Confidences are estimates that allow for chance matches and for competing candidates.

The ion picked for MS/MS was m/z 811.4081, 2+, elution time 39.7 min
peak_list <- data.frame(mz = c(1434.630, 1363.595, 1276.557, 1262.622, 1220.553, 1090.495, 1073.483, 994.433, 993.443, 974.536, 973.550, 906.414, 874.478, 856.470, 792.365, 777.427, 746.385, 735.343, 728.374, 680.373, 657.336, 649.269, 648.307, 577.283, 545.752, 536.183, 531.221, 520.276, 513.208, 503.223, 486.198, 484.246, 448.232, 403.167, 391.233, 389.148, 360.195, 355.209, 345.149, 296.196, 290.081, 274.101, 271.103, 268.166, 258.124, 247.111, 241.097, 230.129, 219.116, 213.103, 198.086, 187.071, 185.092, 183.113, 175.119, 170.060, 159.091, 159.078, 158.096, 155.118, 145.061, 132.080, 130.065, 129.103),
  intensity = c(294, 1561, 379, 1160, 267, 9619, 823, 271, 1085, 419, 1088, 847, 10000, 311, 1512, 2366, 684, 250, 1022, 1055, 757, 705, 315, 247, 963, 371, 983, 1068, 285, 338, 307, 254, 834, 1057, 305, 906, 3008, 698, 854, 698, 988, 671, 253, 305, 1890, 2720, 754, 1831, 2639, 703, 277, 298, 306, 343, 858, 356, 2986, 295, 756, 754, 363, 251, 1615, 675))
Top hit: M(+15.99)VIC(+57.02)EVPPPVEHAK
Conf.: 0.99
Modified residues: oxidation on M1 and carbamidomethylation on C4 | Matched intensity: 43% | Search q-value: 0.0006 | Taxon: Dreissena polymorpha | Residues the ladder does not order: M1-V2, C4-E5, P9-E11, H12-K14
Assigned peaks: y1-H2O (129.10) | b2-CH4SO (183.11) | a2 (219.12) | b2 (247.11) | b3-CH4SO (296.20) | y3 (355.21) | b3 (360.20) | internal C(+57.02)EV (389.15) | internal VPPP (391.23) | internal IC(+57.02)E (403.17) | internal PPPVE (520.28) | b5 (649.27) | internal PPPVEH (657.34) | y6 (680.37) | y7 (777.43) | y8-H2O (856.47) | y8 (874.48) | y9 (973.55) | y11 (1262.62)

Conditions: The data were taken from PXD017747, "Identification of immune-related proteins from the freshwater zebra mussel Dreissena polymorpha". The sample was taken from Dreissena polymorpha. Proteolytic enzyme: trypsin. MS used: Q Exactive HF.